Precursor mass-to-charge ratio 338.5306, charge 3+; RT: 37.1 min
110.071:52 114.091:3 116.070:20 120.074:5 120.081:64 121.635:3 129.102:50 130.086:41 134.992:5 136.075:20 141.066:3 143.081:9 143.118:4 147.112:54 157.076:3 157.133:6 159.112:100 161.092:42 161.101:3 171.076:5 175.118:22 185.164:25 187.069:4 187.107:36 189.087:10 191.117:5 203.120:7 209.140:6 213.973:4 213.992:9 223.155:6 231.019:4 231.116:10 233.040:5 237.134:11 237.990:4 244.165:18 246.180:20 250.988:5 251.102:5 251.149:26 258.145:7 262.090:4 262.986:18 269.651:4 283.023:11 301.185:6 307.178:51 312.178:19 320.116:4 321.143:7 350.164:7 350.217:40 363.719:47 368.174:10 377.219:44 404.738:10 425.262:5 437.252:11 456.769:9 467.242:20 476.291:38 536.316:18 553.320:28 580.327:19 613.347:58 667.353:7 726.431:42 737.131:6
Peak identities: y1 147.112, y2 246.180, y3 377.219, y4 476.291, y5 613.347, y5++ 307.178, y6 726.431, y6++ 363.719, y8++ 456.769, b2 189.087, b5++ 269.651, y1-H2O 129.102, y1-NH3 130.086, y7-NH3++ 404.738, b2-H2O 171.076, a2 161.092, int(SV-CO) 159.112, int(SV) 187.107, int(VM-CO) 203.120, int(HV-CO) 209.140, int(LH-CO) 223.155, int(VM) 231.116, int(HV) 237.134, int(LH) 251.149, int(VLH) 350.217, int(HVM) 368.174, int(SVLH) 437.252, int(HVMV) 467.242, immonium H 110.071
Potential peptides:
- TSVLHVMVK, near certain
Molecular formula: C45H80N12O12S; Intensity explained: 67%; From protein: Pyruvate dehydrogenase phosphatase regulatory subunit, mitochondrial (PDPR, Q8NCN5); Protein positions: 210-218; Organism: Homo sapiens

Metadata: Organism of origin: Homo sapiens. Proteins were digested with trypsin. The spectra were recorded with HCD fragmentation.